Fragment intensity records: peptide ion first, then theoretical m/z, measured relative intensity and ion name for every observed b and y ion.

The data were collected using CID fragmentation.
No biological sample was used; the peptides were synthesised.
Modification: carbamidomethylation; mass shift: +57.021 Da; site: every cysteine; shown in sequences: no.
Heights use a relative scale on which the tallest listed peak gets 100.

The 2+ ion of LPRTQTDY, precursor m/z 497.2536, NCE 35
182.081  15 = y1
211.144  2 = b2
297.108  15 = y2
298.679  1 = b5++
349.203  3 = b6++
367.245  7 = b3
398.156  25 = y3
406.717  100 = b7++
440.712  21 = y7++
468.293  4 = b4
596.352  24 = b5
627.262  4 = y5
697.399  28 = b6
783.363  6 = y6
812.426  41 = b7
880.416  11 = y7

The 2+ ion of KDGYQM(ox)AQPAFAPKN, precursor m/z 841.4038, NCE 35
244.129  3 = b2
261.156  5 = y2
358.208  51 = y3
429.246  26 = y4
464.214  2 = b4
553.750  3 = b10++
576.314  13 = y5
592.273  3 = b5
647.351  4 = y6
662.803  3 = b12++
691.332  4 = y12++
711.330  5 = b13++
719.843  3 = y13++
739.308  6 = b6
744.404  64 = y7
775.377  45 = b14++
777.356  11 = y14++
810.345  73 = b7
872.462  2 = y8
938.404  44 = b8
943.500  9 = y9
1035.456  2 = b9
1090.535  11 = y10
1106.494  11 = b10
1218.594  4 = y11
1253.562  36 = b11
1324.599  100 = b12
1381.657  1 = y12
1421.652  4 = b13
1438.678  10 = y13
1553.705  6 = y14

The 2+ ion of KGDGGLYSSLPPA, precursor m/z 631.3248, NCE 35
187.108  4 = y2
284.160  59 = y3
397.245  1 = y4
528.278  2 = b6
571.309  2 = y6
586.801  13 = b12++
691.341  3 = b7
734.372  1 = y7
778.373  1 = b8
865.405  2 = b9
961.499  1 = y10
978.489  100 = b10
1075.542  3 = b11
1076.526  2 = y11
1133.547  2 = y12

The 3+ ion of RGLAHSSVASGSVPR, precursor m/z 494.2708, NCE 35
175.119  2 = y1
268.159  22 = b5++
272.172  9 = y2
311.675  22 = b6++
327.214  1 = b3
337.185  11 = y7++
355.191  28 = b7++
371.240  7 = y3
386.719  4 = y8++
398.251  12 = b4
404.725  62 = b8++
430.235  2 = y9++
440.243  100 = b9++
458.272  16 = y4
473.751  5 = y10++
483.759  25 = b10++
512.270  7 = b11++
515.294  42 = y5
535.310  14 = b5
542.281  3 = y11++
555.786  5 = b12++
602.326  73 = y6
605.320  3 = b13++
622.342  2 = b6
662.852  1 = y14++
673.363  75 = y7
709.374  4 = b7
772.431  13 = y8
808.442  3 = b8
859.463  9 = y9
879.480  2 = b9
946.495  7 = y10

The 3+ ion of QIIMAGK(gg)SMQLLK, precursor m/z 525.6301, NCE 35
242.150  7 = b2
260.197  15 = y2
316.694  3 = y5++
355.234  4 = b3
360.210  8 = y6++
373.281  16 = y3
428.739  2 = b7++
472.255  3 = b8++
486.274  3 = b4
501.340  52 = y4
509.789  90 = y8++
537.775  3 = b9++
545.308  84 = y9++
557.312  3 = b5
601.805  5 = b10++
610.828  71 = y10++
614.333  13 = b6
632.380  33 = y5
658.347  7 = b11++
667.370  59 = y11++
714.889  9 = b12++
719.412  100 = y6
723.912  6 = y12++
943.503  7 = b8
961.550  3 = y7
1018.571  1 = y8
1074.543  6 = b9

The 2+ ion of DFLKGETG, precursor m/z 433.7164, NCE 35
177.087  7 = y2
263.103  51 = b2
345.676  6 = b6++
363.151  4 = y4
376.187  17 = b3
396.200  24 = b7++
491.246  27 = y5
504.282  4 = b4
604.330  100 = y6
690.346  12 = b6
791.393  4 = b7

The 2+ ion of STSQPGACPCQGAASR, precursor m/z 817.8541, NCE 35
262.151  2 = y2
333.188  4 = y3
404.178  8 = b4
461.247  8 = y5
589.305  4 = y6
629.289  11 = b7
680.298  13 = y13++
723.814  15 = y14++
789.320  23 = b8
846.389  64 = y8
1006.419  43 = y9
1077.456  6 = y10
1134.478  8 = y11
1174.462  6 = b11
1231.483  100 = b12
1302.520  4 = b13
1373.557  4 = b14
1460.589  2 = b15

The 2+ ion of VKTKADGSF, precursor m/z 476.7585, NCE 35
166.086  10 = y1
228.171  22 = b2
229.160  3 = b4++
253.118  6 = y2
310.140  7 = y3
322.192  1 = b6++
329.218  4 = b3
394.219  15 = b8++
425.167  10 = y4
427.224  21 = y8++
457.313  7 = b4
496.204  7 = y5
528.350  7 = b5
624.299  10 = y6
643.377  21 = b6
700.399  3 = b7
725.346  100 = y7
787.431  6 = b8
853.441  1 = y8

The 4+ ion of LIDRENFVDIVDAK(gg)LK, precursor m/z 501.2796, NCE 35
147.113  1 = y1
227.175  7 = b2
260.197  9 = y2
287.190  5 = y4++
344.703  10 = y5++
371.198  2 = b6++
372.220  2 = y9+++
394.237  7 = y6++
444.732  6 = b7++
450.779  8 = y7++
508.293  2 = y8++
551.780  59 = b9++
554.305  3 = y13+++
557.827  7 = y9++
573.372  13 = y4
581.641  2 = b14+++
592.648  100 = y14+++
608.322  48 = b10++
619.335  2 = b15+++
630.342  17 = y15+++
631.361  15 = y10++
657.856  34 = b11++
688.399  72 = y5
715.370  6 = b12++
741.389  3 = b6
750.888  3 = b13++
787.467  7 = y6
871.957  2 = b14++
888.457  4 = b7
987.526  1 = b8
1102.553  8 = b9

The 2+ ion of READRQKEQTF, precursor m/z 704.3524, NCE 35
267.134  3 = y2
286.151  4 = b2
314.662  3 = b5++
357.188  6 = b3
378.691  2 = b6++
395.193  3 = y3
442.738  25 = b7++
472.215  100 = b4
507.260  24 = b8++
571.289  11 = b9++
621.813  24 = b10++
626.302  18 = y10++
628.316  5 = b5
652.330  7 = y5
936.490  95 = y7
1051.517  3 = y8
1122.554  4 = y9
1251.596  5 = y10

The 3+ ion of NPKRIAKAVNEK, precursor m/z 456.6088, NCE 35
147.113  6 = y1
344.703  6 = y6++
380.222  12 = y7++
404.761  24 = b7++
440.280  12 = b8++
489.267  18 = y4
489.814  6 = b9++
514.814  24 = y9++
546.835  12 = b10++
560.304  41 = y5
578.862  53 = y10++
609.383  12 = b5
611.357  94 = b11++
627.388  100 = y11++
688.399  18 = y6

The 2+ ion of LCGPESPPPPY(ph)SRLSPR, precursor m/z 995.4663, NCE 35
359.204  5 = y3
428.196  1 = b4
472.288  4 = y4
528.255  7 = y8++
557.239  6 = b5
576.782  28 = y9++
625.308  29 = y10++
628.389  4 = y5
644.271  8 = b6
673.834  53 = y11++
715.421  6 = y6
717.350  15 = y12++
741.324  5 = b7
781.872  3 = y13++
830.398  24 = y14++
838.376  5 = b8
858.909  62 = y15++
859.884  6 = b15++
908.410  2 = b16++
935.429  4 = b9
938.924  10 = y16++
958.451  4 = y7
1055.503  13 = y8
1152.556  41 = y9
1249.609  65 = y10
1275.512  2 = b11
1346.662  100 = y11
1362.544  1 = b12
1433.694  18 = y12
1518.645  2 = b13
1562.736  1 = y13
1631.729  6 = b14
1716.811  2 = y15
1718.761  5 = b15
1815.814  2 = b16

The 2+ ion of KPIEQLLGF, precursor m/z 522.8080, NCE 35
166.086  17 = y1
223.108  50 = y2
226.155  3 = b2
336.192  13 = y3
339.239  8 = b3
355.216  2 = b6++
411.758  4 = b7++
440.269  7 = b8++
449.276  7 = y4
468.282  9 = b4
577.334  7 = y5
596.340  9 = b5
706.377  4 = y6
709.424  30 = b6
819.461  2 = y7
822.508  100 = b7
879.530  30 = b8

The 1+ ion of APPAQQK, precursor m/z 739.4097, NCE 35
266.150  6 = b3
275.171  3 = y2
337.187  8 = b4
403.230  9 = y3
465.246  60 = b5
474.267  10 = y4
571.320  100 = y5
593.304  76 = b6
668.373  56 = y6